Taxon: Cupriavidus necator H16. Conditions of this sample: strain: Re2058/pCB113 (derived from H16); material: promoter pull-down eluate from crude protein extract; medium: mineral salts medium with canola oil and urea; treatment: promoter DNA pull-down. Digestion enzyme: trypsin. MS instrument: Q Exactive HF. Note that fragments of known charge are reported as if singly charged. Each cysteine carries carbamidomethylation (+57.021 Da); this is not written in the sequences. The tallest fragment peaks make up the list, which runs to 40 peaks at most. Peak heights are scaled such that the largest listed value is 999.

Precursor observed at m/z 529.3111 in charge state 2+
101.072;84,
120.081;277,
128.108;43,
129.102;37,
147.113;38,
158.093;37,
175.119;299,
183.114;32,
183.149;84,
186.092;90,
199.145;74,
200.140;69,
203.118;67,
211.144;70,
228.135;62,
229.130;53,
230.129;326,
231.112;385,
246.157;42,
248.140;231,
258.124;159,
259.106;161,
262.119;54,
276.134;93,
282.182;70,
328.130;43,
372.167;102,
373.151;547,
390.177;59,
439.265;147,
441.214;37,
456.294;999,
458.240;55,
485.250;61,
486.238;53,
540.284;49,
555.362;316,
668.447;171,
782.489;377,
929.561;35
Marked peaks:
* 101.072 = a1
* 120.081 = F immonium
* 158.093 = y1-NH3
* 175.119 = y1
* 183.149 = int(PL-CO)
* 200.140 = int(NL-CO)
* 211.144 = int(PL)
* 228.135 = int(NL)
* 229.130 = y2-NH3
* 246.157 = y2
* 248.140 = a2
* 258.124 = b2-H2O
* 259.106 = b2-NH3
* 262.119 = int(FN)
* 276.134 = b2
* 282.182 = int(PLA)
* 372.167 = b3-H2O
* 373.151 = b3-NH3
* 390.177 = b3
* 439.265 = y4-NH3
* 456.294 = y4
* 485.250 = b4-H2O
* 486.238 = b4-NH3
* 555.362 = y5
* 668.447 = y6
* 782.489 = y7
* 929.561 = y8
Ranked matches:
- QFNLVPLAR [0.99]
Modifications: none
Elemental formula: C49H80N14O12
Theoretical neutral mass: 1056.6080 Da
Error: -0.3 ppm
Intensity explained: 79%
Precursor neutral mass: 1056.608 Da
Order taken from the database: P6-L7